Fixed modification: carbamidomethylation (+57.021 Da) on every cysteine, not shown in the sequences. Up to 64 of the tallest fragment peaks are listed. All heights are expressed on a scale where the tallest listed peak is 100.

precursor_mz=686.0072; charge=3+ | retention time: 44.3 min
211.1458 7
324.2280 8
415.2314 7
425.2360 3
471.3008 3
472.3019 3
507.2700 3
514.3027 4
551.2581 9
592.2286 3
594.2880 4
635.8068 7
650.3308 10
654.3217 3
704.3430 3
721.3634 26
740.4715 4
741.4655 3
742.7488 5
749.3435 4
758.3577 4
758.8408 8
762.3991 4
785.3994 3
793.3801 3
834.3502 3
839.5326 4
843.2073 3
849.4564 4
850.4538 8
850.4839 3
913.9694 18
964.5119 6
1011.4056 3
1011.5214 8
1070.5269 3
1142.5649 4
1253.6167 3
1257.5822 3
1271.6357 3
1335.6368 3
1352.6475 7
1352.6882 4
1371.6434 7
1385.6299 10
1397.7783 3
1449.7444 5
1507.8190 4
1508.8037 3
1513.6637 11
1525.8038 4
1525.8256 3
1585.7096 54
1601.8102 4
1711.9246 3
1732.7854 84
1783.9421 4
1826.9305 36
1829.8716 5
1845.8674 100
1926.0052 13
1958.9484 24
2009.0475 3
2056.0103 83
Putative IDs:
  PIIFAEDEEYKAVNFDR (99%)
PTMs: none | Elemental formula: C94H138N22O30 | Theoretical neutral mass: 2054.9949 Da | Precursor error: +2.4 ppm | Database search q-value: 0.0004 | Measured neutral mass: 2055.000 Da | Termini: one end was not made by the enzyme | Order not fixed by the main ion series: A5-E6, E8-Y10, N14-R17
Fragment ions: 1845.87 = y_15, 1732.79 = y_14, 2056.01 = precursor, 1585.71 = y_13, 721.36 = y_6, 1958.95 = y_16, 1385.63 = y_11, 650.33 = y_5, 551.26 = y_4, 324.23 = b_3, 211.15 = b_2, 635.81 = y_10++, 849.46 = y_7, 1601.81 = b_14-H2O, 704.34 = y_6-NH3, 425.24 = y_7++, 471.30 = b_4, 1335.64 = b_11

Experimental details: Organism(s): Chryseobacterium nematophagum. Experimental condition: material: culture supernatant (secreted proteins); genotype: wild type; time: overnight culture; extract: TCA precipitation. Digestion of the proteins employed trypsin. Instrument of acquisition: timsTOF HT.